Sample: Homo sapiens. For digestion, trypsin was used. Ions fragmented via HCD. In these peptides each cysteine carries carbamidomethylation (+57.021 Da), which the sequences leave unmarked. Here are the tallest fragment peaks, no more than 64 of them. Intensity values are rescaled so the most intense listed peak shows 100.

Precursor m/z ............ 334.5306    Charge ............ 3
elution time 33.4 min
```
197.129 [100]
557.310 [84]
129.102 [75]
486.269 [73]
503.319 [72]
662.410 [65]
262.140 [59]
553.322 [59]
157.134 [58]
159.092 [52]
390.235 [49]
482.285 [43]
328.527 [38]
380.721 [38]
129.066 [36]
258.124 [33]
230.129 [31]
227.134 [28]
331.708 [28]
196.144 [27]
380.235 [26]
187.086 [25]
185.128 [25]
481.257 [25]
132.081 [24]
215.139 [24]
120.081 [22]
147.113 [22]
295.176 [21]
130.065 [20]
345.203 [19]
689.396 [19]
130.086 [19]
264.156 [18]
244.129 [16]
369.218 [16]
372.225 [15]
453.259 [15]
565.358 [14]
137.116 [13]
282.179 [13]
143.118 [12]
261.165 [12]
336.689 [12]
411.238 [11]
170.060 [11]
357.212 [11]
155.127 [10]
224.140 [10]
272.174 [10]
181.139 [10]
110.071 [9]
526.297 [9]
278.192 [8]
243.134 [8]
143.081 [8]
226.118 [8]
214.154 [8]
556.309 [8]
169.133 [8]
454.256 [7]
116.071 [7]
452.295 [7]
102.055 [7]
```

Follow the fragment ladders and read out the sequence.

For the precursor at m/z 334.5306 in charge state 3+, the neutral mass is 1000.570 Da.

y series, reading in from the C-terminus, initial value water plus a proton (19.018):
y1 147.113: +128.095 = K
y2 262.140: +115.027 = D
y3 390.235: +128.095 = K
y4 503.319: +113.084 = L/I
y5 689.396: +186.077 = W
The last y ion falls 312.18 short of MH+, which corresponds to a stretch of undetermined residues

Putting the steps together: [312.18]WLKDK. This is not a full sequence. Read L as L or I.

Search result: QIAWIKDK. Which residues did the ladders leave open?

QIA accounts for the 312.18 gap (calc. 312.180).
Its calculated mass is 1000.571 Da, and the precursor gives 1000.570.

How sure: high, 99%
Peak assignments:
147.113,y1
262.140,y2
390.235,y3
503.319,y4
689.396,y5
345.203,y5++
380.721,y6++
129.102,y1-H2O
130.086,y1-NH3
244.129,y2-H2O
372.225,y3-H2O
336.689,y5-NH3++
224.140,b2-H2O
295.176,b3-H2O
481.257,b4-H2O
214.154,a2
328.527,p-H2O+++
357.212,int(IKD)
159.092,immonium W